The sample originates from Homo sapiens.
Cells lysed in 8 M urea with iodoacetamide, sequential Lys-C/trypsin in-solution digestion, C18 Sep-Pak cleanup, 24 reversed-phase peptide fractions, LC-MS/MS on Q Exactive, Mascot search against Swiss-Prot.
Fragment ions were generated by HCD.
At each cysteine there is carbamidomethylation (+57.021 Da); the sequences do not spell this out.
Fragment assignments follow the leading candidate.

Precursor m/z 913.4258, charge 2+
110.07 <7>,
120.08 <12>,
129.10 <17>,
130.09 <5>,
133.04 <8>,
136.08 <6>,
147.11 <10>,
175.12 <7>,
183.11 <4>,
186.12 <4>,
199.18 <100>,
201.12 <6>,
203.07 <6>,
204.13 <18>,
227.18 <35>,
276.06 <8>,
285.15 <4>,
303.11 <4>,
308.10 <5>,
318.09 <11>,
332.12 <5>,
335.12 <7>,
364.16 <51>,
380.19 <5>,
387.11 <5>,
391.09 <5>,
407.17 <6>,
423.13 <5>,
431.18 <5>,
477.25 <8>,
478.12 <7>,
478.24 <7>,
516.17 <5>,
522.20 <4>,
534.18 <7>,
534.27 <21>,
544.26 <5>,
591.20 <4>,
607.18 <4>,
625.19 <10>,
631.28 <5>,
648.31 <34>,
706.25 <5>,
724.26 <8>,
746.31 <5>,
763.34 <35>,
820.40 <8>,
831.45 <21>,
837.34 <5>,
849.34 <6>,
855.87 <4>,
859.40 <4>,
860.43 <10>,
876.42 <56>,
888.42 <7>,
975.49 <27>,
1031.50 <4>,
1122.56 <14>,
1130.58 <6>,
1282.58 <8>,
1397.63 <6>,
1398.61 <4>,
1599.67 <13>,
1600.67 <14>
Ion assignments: y1 +K 147.11, y2 +G 204.13, y3 +C 364.16, y4 +L 477.25, y5 +G 534.27, y6 +N 648.31, y7 +D 763.34, y8 +L 876.42, y9 +V 975.49, y10 +F 1122.56, y11 +C 1282.58, y14 +SDD 1599.67, b2 +LI 227.18, b5 +SDD 544.26, y1-H2O 129.10, y1-NH3 130.09, y2-H2O 186.12, y6-NH3 631.28, y7-NH3 746.31, y8-NH3 859.40, a2 199.18, IS-H2O internal 183.11, IS internal 201.12, SD internal 203.07, DC internal 276.06, NGL internal 285.15, CF internal 308.10, SDD internal 318.09, DDC internal 391.09, CFV internal 407.17, DCF internal 423.13, ISDD internal 431.18, SDDC internal 478.12, DCFV internal 522.20, Imm-F 120.08, Imm-C(cam) 133.04, y14 iso1 1600.67
Interpretation: LISDDCFVLDNGLCGK
Probability: 0.99
Runners-up: nothing close
Modifications: only the fixed ones
Taxon: Homo sapiens
Neutral mass: 1824.837 Da
Order not shown by the fragments: S3-D5